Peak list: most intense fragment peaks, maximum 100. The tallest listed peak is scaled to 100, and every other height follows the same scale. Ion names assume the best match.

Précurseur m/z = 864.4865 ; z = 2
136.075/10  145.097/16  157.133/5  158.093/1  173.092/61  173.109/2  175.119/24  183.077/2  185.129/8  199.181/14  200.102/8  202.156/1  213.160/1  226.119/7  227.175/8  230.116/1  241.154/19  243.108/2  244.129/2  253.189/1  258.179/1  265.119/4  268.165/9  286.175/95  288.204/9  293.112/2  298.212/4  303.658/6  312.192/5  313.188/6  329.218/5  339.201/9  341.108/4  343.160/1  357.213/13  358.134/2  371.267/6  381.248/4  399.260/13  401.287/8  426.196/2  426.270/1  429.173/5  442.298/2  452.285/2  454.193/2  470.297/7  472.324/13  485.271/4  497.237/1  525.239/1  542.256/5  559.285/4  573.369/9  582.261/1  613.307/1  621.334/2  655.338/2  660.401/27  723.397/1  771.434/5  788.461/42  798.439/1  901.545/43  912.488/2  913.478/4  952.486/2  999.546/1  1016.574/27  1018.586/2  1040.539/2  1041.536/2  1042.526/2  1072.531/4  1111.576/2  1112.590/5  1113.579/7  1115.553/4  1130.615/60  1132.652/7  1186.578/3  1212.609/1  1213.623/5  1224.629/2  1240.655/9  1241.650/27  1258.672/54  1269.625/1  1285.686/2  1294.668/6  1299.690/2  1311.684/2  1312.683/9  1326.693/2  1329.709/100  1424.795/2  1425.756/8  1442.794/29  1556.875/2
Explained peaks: y1 +R 175.12, y2 +I 288.20, y3 +L 401.29, y4 +A 472.32, y5 +T 573.37, y6 +S 660.40, y7 +Q 788.46, y8 +I 901.55, y9 +D 1016.57, y10 +N 1130.62, y11 +Q 1258.67, y12 +A 1329.71, y13 +I 1442.79, b2 +TA 173.09, b3 +I 286.18, b4 +I 399.26, b5 +A 470.30, y1-NH3 158.09, y7-NH3 771.43, y9-NH3 999.55, y10-NH3 1113.58, y11-H2O 1240.66, y11-NH3 1241.65, y12-NH3 1312.68, y13-H2O 1424.80, y13-NH3 1425.76, b3-H2O 268.17, b4-H2O 381.25, b5-H2O 452.29, a2 145.10, a3 258.18, a4 371.27, a5 442.30, int(AI-CO) 157.13, int(AI) 185.13, int(II-CO) 199.18, int(AQ) 200.10, int(II) 227.18, int(QN) 243.11, int(AII) 298.21, int(IAQ) 313.19, int(NDI) 343.16, int(QND) 358.13, int(IIAQ) 426.27, int(AQND) 429.17
Matches: {"TAIIAQNDIQSTALIR": 0.99}
Calculated mass: 1726.9577 Da; Mass error: +0.4 ppm; Bonds covered: 14 of 15; Protein: ATP-binding cassette domain-containing protein (IGS65_007565, A0AAX1K2G8); Location: 348-363; Species: Streptococcus mutans

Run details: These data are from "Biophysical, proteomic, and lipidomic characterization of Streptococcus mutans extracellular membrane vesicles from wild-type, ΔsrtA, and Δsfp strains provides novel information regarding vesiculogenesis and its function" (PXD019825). Source species: Streptococcus mutans serotype C. Enzymatic digestion was performed using trypsin. MS used: Q Exactive HF.